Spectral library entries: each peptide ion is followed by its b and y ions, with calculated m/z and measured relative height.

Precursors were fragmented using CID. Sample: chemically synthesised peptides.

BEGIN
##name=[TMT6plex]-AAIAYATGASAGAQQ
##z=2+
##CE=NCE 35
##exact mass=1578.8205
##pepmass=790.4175
275.135,3.0 (y2);
301.207,3.0 (b1);
372.244,7.0 (b2);
403.194,5.0 (y4);
474.231,7.0 (y5);
485.328,14.0 (b3);
556.366,25.0 (b4);
561.263,15.0 (y6);
632.300,6.0 (y7);
689.321,10.0 (y8);
719.429,100.0 (b5);
861.406,6.0 (y10);
891.514,10.0 (b7);
948.535,5.0 (b8);
1019.572,30.0 (b9);
1024.469,4.0 (y11);
1095.506,4.0 (y12);
1106.604,12.0 (b10);
1177.641,7.0 (b11);
1234.663,2.0 (b12);
1279.628,1.0 (y14);
1305.700,11.0 (b13);
1433.759,4.0 (b14)
END

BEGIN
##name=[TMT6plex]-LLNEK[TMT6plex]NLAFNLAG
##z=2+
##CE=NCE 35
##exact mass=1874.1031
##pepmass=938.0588
343.254,3.0 (b1);
456.338,3.0 (b2);
570.381,3.0 (b3);
585.866,8.0 (b6²⁺);
642.408,19.0 (b7²⁺);
677.927,35.0 (b8²⁺);
699.424,7.0 (b4);
751.461,28.0 (b9²⁺);
808.482,100.0 (b10²⁺);
865.024,90.0 (b11²⁺);
900.543,76.0 (b12²⁺);
1056.682,2.0 (b5);
1170.725,2.0 (b6);
1176.694,3.0 (y9);
1283.809,4.0 (b7);
1354.846,4.0 (b8);
1419.779,2.0 (y11);
1501.914,2.0 (b9);
1532.863,2.0 (y12)
END

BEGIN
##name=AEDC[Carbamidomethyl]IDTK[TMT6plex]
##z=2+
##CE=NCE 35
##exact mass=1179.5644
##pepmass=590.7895
201.087,4.0 (b2);
316.114,8.0 (b3);
353.221,2.0 (y4²⁺);
376.276,61.0 (y1);
433.236,11.0 (y5²⁺);
476.145,23.0 (b4);
477.323,100.0 (y2);
490.750,44.0 (y6²⁺);
555.271,15.0 (y7²⁺);
704.256,23.0 (b6);
705.434,41.0 (y4);
805.303,18.0 (b7);
865.465,8.0 (y5);
980.492,9.0 (y6)
END

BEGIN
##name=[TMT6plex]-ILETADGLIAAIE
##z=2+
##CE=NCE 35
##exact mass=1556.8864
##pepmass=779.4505
261.145,33.3 (y2);
403.219,16.7 (y4);
629.387,16.7 (y6);
757.466,50.0 (b5);
1042.598,33.3 (b8);
1155.682,66.7 (b9);
1226.719,50.0 (b10);
1297.756,100.0 (b11)
END

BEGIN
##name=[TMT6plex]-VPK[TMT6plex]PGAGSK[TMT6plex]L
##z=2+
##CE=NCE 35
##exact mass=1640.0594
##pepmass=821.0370
329.239,12.0 (b1);
576.392,1.0 (y3);
608.395,1.0 (y8²⁺);
633.413,3.0 (y4);
656.921,100.0 (y9²⁺);
704.450,1.0 (y5);
755.490,10.0 (b9²⁺);
761.472,1.0 (y6);
783.549,12.0 (b3);
858.525,32.0 (y7);
1008.661,1.0 (b6);
1312.835,37.0 (y9)
END

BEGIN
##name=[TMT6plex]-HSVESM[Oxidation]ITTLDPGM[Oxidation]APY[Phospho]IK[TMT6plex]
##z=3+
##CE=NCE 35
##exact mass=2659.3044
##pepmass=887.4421
341.690,2.0 (b4²⁺);
367.229,5.0 (b1);
376.276,27.0 (y1);
385.206,1.0 (b5²⁺);
415.225,15.0 (y4²⁺);
450.743,5.0 (y5²⁺);
454.261,3.0 (b2);
458.723,6.0 (b6²⁺);
489.360,12.0 (y2);
515.265,21.0 (b7²⁺);
524.261,3.0 (y6²⁺);
552.772,4.0 (y7²⁺);
553.330,4.0 (b3);
565.789,3.0 (b8²⁺);
601.298,100.0 (y8²⁺);
616.313,11.0 (b9²⁺);
658.812,19.0 (y9²⁺);
672.855,7.0 (b10²⁺);
682.372,6.0 (b4);
715.354,10.0 (y10²⁺);
730.369,43.0 (b11²⁺);
732.389,14.0 (y3);
765.877,9.0 (y11²⁺);
769.404,9.0 (b5);
778.895,13.0 (b12²⁺);
807.406,19.0 (b13²⁺);
816.401,16.0 (y12²⁺);
829.442,94.0 (y4);
872.943,15.0 (y13²⁺);
880.923,2.0 (b14²⁺);
900.479,26.0 (y5);
916.440,59.0 (b6);
946.461,4.0 (y14²⁺);
964.968,4.0 (b16²⁺);
989.977,8.0 (y15²⁺);
1029.524,13.0 (b7);
1047.515,4.0 (y6);
1054.498,4.0 (y16²⁺);
1086.483,12.0 (b17²⁺);
1104.033,4.0 (y17²⁺);
1104.536,10.0 (y7);
1130.571,7.0 (b8);
1143.025,11.0 (b18²⁺);
1147.549,5.0 (y18²⁺);
1201.589,23.0 (y8);
1231.619,11.0 (b9);
1316.616,9.0 (y9);
1344.703,15.0 (b10);
1429.700,3.0 (y10);
1459.730,42.0 (b11);
1530.748,1.0 (y11);
1556.783,2.0 (b12);
1831.877,2.0 (b15)
END

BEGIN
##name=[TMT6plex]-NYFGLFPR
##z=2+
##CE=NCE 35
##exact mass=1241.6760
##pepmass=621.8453
175.119,2.0 (y1);
272.172,15.0 (y2);
344.213,29.0 (b1);
419.240,10.0 (y3);
507.276,26.0 (b2);
532.324,4.0 (y4);
589.346,26.0 (y5);
654.345,15.0 (b3);
711.366,38.0 (b4);
736.414,36.0 (y6);
824.450,84.0 (b5);
899.477,36.0 (y7);
971.519,100.0 (b6);
1068.572,10.0 (b7)
END

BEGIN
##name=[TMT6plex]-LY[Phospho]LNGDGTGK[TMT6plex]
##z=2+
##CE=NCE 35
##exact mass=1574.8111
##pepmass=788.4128
343.254,6.0 (b1);
376.276,9.0 (y1);
433.297,10.0 (y2);
534.345,4.0 (y3);
586.284,7.0 (b2);
591.366,98.0 (y4);
699.368,9.0 (b3);
706.393,4.0 (y5);
763.415,11.0 (y6);
813.411,12.0 (b4);
870.432,4.0 (b5);
877.458,10.0 (y7);
985.459,100.0 (b6);
990.542,7.0 (y8);
1042.481,3.0 (b7);
1143.528,2.0 (b8);
1200.550,3.0 (b9);
1233.571,6.0 (y9)
END

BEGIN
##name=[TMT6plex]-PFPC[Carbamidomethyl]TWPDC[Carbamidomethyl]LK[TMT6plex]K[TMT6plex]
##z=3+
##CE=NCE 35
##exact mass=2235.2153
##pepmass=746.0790
367.270,2.0 (y2²⁺);
376.276,9.0 (y1);
423.812,2.0 (y3²⁺);
474.291,23.0 (b2);
503.828,100.0 (y4²⁺);
561.341,2.0 (y5²⁺);
609.868,26.0 (y6²⁺);
702.907,13.0 (y7²⁺);
731.375,11.0 (b4);
733.534,5.0 (y2);
753.431,2.0 (y8²⁺);
832.422,12.0 (b5);
833.446,7.0 (y9²⁺);
846.618,3.0 (y3);
881.973,40.0 (y10²⁺);
930.981,6.0 (b11²⁺);
955.507,4.0 (y11²⁺);
1006.648,6.0 (y4);
1018.502,12.0 (b6);
1115.555,1.0 (b7);
1121.675,3.0 (y5);
1218.728,20.0 (y6);
1230.582,29.0 (b8);
1404.807,2.0 (y7);
1505.855,1.0 (y8)
END

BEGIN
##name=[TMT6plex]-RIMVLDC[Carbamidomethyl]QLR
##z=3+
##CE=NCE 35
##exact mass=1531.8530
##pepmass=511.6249
175.119,9.0 (y1);
193.639,4.0 (b1²⁺);
250.181,1.0 (b2²⁺);
288.203,4.0 (y2);
288.650,2.0 (y4²⁺);
315.702,7.0 (b3²⁺);
365.236,11.0 (b4²⁺);
386.271,3.0 (b1);
402.705,2.0 (y6²⁺);
416.262,6.0 (y3);
421.778,16.0 (b5²⁺);
452.239,3.0 (y7²⁺);
479.291,100.0 (b6²⁺);
499.355,6.0 (b2);
517.760,2.0 (y8²⁺);
559.307,21.0 (b7²⁺);
574.302,5.0 (y9²⁺);
576.292,71.0 (y4);
623.336,43.0 (b8²⁺);
630.396,11.0 (b3);
679.878,11.0 (b9²⁺);
691.319,30.0 (y5);
729.464,5.0 (b4);
804.403,18.0 (y6);
842.548,2.0 (b5);
903.472,4.0 (y7);
957.575,2.0 (b6);
1034.512,1.0 (y8);
1117.606,1.0 (b7)
END